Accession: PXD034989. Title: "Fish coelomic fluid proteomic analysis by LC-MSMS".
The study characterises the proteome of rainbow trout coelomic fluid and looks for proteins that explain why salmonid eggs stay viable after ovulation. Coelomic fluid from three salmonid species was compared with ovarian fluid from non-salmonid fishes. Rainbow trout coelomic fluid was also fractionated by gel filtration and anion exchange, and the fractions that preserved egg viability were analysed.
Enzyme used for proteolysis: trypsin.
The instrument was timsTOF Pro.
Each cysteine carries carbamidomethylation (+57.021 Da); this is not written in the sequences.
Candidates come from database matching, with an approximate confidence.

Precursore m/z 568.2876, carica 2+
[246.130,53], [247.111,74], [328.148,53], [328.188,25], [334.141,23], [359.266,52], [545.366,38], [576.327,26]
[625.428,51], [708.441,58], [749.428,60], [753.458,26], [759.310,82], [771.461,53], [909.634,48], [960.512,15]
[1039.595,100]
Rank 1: M(+15.99)VQASEDLVK (0.60)
Observed mass: 1134.561 Da
Assignments: 247.111 [b_2] | 328.188 [int DLV] | 359.266 [y_3] | 759.310 [b_7-H2O]